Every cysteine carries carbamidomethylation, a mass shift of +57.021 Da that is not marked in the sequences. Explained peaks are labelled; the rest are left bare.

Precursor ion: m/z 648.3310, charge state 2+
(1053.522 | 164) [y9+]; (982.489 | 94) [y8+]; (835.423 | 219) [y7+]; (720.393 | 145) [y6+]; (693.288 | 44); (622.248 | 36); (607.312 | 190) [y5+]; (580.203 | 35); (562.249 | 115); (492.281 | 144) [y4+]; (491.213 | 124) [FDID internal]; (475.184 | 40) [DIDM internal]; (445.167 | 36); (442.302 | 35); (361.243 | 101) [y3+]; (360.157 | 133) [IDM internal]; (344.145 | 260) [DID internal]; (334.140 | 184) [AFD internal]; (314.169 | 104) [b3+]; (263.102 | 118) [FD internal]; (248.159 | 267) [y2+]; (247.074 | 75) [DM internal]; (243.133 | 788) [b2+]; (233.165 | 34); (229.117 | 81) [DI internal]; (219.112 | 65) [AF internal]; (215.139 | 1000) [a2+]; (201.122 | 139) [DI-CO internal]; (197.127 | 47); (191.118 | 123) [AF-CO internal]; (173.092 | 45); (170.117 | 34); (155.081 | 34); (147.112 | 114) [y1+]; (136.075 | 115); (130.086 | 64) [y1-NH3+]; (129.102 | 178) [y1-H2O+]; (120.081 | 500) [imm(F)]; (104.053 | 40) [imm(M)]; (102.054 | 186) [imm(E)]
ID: LEAFDIDMITK (99%)
PTMs: none
Chemical formula: C58H94N12O19S
Mass error: -0.3 ppm
Share of listed intensity explained: 90%
Bonds covered: 9 of 10
Protein: Transposase (putative) YhgA-like domain-containing protein (HMPREF9195_01921, A0AA87TEH1)
Protein positions: 266-276
Residues whose order the peaks leave open: L1-E2

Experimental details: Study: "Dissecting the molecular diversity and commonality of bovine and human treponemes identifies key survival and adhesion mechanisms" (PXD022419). Recorded for this sample: material: cell pellet. Protease used: trypsin. MS/MS acquired on Q Exactive.